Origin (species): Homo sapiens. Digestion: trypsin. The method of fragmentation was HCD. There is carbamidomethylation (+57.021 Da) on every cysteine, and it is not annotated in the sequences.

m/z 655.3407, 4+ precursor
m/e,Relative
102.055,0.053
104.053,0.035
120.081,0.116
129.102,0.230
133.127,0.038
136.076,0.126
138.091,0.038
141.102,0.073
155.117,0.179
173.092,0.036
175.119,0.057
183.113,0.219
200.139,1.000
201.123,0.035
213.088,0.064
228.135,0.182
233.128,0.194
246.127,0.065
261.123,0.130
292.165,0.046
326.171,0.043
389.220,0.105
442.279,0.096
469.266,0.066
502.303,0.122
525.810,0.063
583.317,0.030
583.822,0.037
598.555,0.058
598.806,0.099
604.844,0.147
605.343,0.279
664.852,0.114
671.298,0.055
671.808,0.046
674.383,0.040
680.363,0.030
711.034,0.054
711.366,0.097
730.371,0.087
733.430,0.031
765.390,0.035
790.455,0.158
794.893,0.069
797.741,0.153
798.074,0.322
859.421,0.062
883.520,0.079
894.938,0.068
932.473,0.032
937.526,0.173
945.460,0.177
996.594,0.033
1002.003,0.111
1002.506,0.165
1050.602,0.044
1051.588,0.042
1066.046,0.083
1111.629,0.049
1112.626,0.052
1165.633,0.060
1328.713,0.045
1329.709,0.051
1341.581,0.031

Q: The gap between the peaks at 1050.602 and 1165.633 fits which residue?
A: gap=115.031; residue=aspartate (D); residue mass=115.027

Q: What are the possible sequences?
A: NLPYKITAEEMYDIFGKYGPIR 99%

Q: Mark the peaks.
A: a2 at 200.139, y20+++ iso1 at 798.074, y5 at 605.343, internal PY-CO at 233.128, b2 at 228.135, y16++ at 945.460, y8 at 937.526, y17++ iso1 at 1002.506, y7 at 790.455, y20+++ at 797.741, internal PY at 261.123, Y immonium at 136.076, internal LPYK at 502.303, F immonium at 120.081, y11++ at 664.852, y17++ at 1002.003, y10+++ at 389.220, y20++++ iso1 at 598.806, y18+++ iso1 at 711.366, y4 at 442.279, y12++ at 730.371, y18++ at 1066.046, b8-H2O at 883.520, y13++ at 794.893, y15++ at 894.938, y8++ at 469.266, y9++ at 525.810, y14++ at 859.421, y10 at 1165.633, y20++++ at 598.555, y1 at 175.119, y18+++ at 711.034, E immonium at 102.055, y11 iso1 at 1329.709, internal YK at 292.165, y11 at 1328.713, y9 at 1050.602, y10++ iso1 at 583.822, internal TA at 173.092, M immonium at 104.053, y19+++ at 765.390, y6 at 733.430, y10++ at 583.317